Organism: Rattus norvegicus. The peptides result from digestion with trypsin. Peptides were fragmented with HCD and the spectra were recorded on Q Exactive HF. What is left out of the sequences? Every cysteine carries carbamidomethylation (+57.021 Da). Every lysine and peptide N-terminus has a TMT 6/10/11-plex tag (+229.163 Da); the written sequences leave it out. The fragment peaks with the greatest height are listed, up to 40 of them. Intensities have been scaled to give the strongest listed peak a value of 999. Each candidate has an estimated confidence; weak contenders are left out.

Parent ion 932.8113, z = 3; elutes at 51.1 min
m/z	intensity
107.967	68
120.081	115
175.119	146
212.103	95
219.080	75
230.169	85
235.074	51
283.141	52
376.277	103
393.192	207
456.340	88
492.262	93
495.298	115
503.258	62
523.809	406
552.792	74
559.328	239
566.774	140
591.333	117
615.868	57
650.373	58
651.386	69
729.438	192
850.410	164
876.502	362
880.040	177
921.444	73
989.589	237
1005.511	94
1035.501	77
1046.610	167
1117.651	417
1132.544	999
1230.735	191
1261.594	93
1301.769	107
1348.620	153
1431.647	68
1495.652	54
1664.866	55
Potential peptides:
1) LISGEFIGALAM(ox)SEPNAGSDVVSMR (99%)
Modified residues: oxidation on M12 | Calculated mass: 2795.4037 Da | Bonds covered: 18 of 24 | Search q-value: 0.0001 | Protein: Isovaleryl-CoA dehydrogenase, mitochondrial (Ivd, P12007) | Precursor neutral mass: 2795.412 Da
Ion assignments: 175.12 = y1 | 393.19 = y3 | 492.26 = y4 | 591.33 = y5 | 850.41 = y8 | 921.44 = y9 | 1035.50 = y10 | 1132.54 = y11 | 566.77 = y11^2 | 1261.59 = y12 | 1348.62 = y13 | 1495.65 = y14 | 456.34 = b2 | 729.44 = b5 | 876.50 = b6 | 989.59 = b7 | 1046.61 = b8 | 1117.65 = b9 | 1230.74 = b10 | 1301.77 = b11 | 1664.87 = b14 | 212.10 = internal-PN | 219.08 = internal-AM(ox) | 235.07 = internal-M(ox)S | 283.14 = internal-PNA | 120.08 = immonium F | 230.17 = whole tag